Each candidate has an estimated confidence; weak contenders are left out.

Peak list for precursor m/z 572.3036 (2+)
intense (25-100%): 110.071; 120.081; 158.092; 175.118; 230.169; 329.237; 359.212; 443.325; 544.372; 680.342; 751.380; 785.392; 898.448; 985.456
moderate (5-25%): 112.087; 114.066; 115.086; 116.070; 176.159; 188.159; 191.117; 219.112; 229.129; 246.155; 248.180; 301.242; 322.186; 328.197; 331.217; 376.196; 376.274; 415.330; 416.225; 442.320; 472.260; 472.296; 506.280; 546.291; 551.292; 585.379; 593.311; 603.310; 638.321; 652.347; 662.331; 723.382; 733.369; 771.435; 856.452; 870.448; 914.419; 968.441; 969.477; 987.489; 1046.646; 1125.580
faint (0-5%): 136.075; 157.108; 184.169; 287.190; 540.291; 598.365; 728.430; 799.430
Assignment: [TMT6plex]-EFSSAFAR
Confidence in the match: 99%
Alternative assignments: none found
Matched intensity: 53%
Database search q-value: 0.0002
Species: Nematostella vectensis
Stretches of unproven order: none
Fragment annotation:
| m/z | ion |
|---|---|
| 112.087 | R-NH3 immonium |
| 120.081 | F immonium |
| 157.108 | y1-H2O |
| 158.092 | y1-NH3 |
| 175.118 | y1 |
| 191.117 | AF-CO internal |
| 219.112 | AF internal |
| 229.129 | y2-NH3 |
| 230.169 | tag ion |
| 246.155 | y2 |
| 331.217 | a1 |
| 359.212 | b1 |
| 376.196 | y3-NH3 |
| 506.280 | b2 |
| 551.292 | y5 |
| 593.311 | b3 |
| 638.321 | y6 |
| 652.347 | a4 |
| 662.331 | b4-H2O |
| 680.342 | b4 |
| 723.382 | a5 |
| 733.369 | b5-H2O |
| 751.380 | b5 |
| 785.392 | y7 |
| 870.448 | a6 |
| 898.448 | b6 |
| 969.477 | b7 |

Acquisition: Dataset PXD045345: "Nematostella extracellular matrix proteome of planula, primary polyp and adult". This sample is of Nematostella vectensis origin. Experimental condition: material: decellularized mesoglea (extracellular matrix). The digest was prepared with trypsin. Analysis was carried out on Q Exactive.